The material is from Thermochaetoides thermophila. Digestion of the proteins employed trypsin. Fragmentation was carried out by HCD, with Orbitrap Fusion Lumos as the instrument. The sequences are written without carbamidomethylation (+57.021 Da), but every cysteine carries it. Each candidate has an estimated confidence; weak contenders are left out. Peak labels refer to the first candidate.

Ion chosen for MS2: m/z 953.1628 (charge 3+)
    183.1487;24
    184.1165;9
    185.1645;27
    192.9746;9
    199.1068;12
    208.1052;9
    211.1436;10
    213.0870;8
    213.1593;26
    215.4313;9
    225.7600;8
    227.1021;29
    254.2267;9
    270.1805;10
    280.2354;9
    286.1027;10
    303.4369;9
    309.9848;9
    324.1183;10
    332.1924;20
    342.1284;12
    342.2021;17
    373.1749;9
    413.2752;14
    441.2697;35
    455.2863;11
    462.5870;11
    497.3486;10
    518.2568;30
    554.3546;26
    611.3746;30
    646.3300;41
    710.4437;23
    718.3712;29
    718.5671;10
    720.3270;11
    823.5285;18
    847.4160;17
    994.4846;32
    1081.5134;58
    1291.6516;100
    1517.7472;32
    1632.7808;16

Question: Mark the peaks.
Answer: [(332.1924, "y3 +GQK"), (518.2568, "y5 +GE"), (718.3712, "y7 +SL"), (847.4160, "y8 +E"), (994.4846, "y9 +F"), (1081.5134, "y10 +S"), (1291.6516, "y12 +PL"), (646.3300, "y12^2"), (1517.7472, "y14 +PE"), (1632.7808, "y15 +D"), (213.1593, "b2 +IV"), (441.2697, "b4 +LD"), (554.3546, "b5 +I"), (823.5285, "b8 +LGV"), (185.1645, "a2"), (413.2752, "a4"), (183.1487, "internal-PL-28"), (199.1068, "internal-PE-28"), (211.1436, "internal-PL"), (213.0870, "internal-DP"), (227.1021, "internal-PE"), (270.1805, "internal-LGV"), (324.1183, "internal-DPE-18"), (342.1284, "internal-DPE"), (342.2021, "internal-LDI"), (455.2863, "internal-LDIL")]

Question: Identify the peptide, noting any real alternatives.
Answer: IVLDILGVSESVDPEPLSFESLGEGQK (0.99)

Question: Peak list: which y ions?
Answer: y3, y5, y7, y8, y9, y10, y12, y14 and y15.

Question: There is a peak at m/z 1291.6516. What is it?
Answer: The annotation at m/z 1291.6516 is y12, which stands for the last 12 residues (PLSFESLGEGQK), charge 1+.

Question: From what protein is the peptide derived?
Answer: chitin synthase (CTHT_0030070, G0S3N9, Chaetomium thermophilum), residues 1281 to 1307.

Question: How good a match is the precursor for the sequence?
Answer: Using the theoretical m/z of 953.1621, one obtains an error of +0.7 ppm.